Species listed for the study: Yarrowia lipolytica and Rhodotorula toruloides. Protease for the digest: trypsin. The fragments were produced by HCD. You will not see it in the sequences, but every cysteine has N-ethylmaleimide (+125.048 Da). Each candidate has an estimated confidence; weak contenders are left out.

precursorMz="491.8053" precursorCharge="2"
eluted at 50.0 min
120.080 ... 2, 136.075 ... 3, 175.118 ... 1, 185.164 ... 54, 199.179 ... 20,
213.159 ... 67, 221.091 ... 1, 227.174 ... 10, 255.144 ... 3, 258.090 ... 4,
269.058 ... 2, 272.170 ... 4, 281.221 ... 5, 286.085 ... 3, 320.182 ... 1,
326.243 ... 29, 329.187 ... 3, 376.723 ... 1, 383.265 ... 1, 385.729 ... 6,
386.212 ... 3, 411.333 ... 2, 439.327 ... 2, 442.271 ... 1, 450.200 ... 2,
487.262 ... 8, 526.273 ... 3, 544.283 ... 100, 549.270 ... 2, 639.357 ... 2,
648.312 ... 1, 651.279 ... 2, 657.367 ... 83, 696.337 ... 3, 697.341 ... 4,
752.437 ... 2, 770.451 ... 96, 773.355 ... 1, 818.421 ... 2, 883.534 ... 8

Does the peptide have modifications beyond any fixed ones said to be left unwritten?
None.

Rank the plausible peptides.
{"VLLIGTNPR": 0.99}

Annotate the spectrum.
175.12 = y1; 185.16 = a2; 199.18 = int LL-CO; 213.16 = b2; 227.17 = int LL; 255.14 = y2-NH3; 272.17 = y2; 320.18 = y6-H2O++; 326.24 = b3; 329.19 = y6++; 376.72 = y7-H2O++; 385.73 = y7++; 386.21 = y3; 411.33 = a4; 439.33 = b4; 442.27 = y8++; 487.26 = y4; 526.27 = y5-H2O; 544.28 = y5; 639.36 = y6-H2O; 657.37 = y6; 752.44 = y7-H2O; 770.45 = y7; 883.53 = y8

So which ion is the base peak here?
You are looking at y5 at m/z 544.283, which corresponds to the last 5 residues (GTNPR), charge 1+.

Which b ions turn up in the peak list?
b2, b3 and b4.

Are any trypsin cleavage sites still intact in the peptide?
None present.